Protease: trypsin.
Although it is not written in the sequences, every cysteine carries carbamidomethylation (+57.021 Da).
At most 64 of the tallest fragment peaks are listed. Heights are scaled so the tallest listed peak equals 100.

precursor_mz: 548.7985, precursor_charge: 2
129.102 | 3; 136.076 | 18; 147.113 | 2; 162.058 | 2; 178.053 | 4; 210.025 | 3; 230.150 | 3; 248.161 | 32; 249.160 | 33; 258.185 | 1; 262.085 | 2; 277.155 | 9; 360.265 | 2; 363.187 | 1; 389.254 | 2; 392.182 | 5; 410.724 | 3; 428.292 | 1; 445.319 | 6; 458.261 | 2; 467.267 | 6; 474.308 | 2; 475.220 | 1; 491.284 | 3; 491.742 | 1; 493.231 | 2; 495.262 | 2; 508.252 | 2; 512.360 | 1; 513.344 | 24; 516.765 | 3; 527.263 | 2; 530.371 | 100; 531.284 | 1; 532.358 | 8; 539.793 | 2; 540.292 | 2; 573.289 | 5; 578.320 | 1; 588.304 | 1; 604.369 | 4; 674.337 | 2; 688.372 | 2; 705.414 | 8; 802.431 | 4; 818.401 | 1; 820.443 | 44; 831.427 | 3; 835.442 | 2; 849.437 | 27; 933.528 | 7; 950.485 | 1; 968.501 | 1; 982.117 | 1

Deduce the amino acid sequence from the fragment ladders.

Since the precursor at m/z 548.7985 has charge 2+, its neutral mass is 1095.582 Da.

Take water plus a proton (19.018) as the start and read the y series from the C-terminus:
y1 147.113: +128.095 = K
y2 248.161: +101.048 = T
y3 363.187: +115.026 = D
y4 491.284: +128.097 = K
y5 604.369: +113.085 = L/I
y6 705.414: +101.045 = T
y7 820.443: +115.029 = D
y8 933.528: +113.085 = L/I
Mass difference, last y ion to MH+: 163.06 = Y

From a start of one proton (1.007), the b ions read from the N-terminal end:
b2 277.155: +276.148 = a gap (could be L/I + Y, in either order)
b3 392.182: +115.027 = D
b4 493.231: +101.049 = T
b(n) 849.437: +356.206 = unidentified residues
b(n) 950.485: +101.048 = T
Between the last b ion and the whole peptide (MH+ - H2O): 128.09 = K

The match is the peptide YLDTLKDTK. Its calculated mass is 1095.581 Da. The ladders do not distinguish L from I.

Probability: 99%
Matched peaks: y1 (147.113), y2 (248.161), y3 (363.187), y4 (491.284), y5 (604.369), y6 (705.414), y7 (820.443), y7²⁺ (410.724), y8 (933.528), y8²⁺ (467.267), b2 (277.155), b3 (392.182), b4 (493.231), b7 (849.437), b8 (950.485), y1-H2O (129.102), y2-H2O (230.150), y7-H2O (802.431), y8-H2O²⁺ (458.261), b4-H2O (475.220), b5-H2O (588.304), b7-H2O (831.427), a2 (249.160), parent-H2O²⁺ (539.793), Y immonium (136.076), parent-H2O²⁺ 13C (540.292)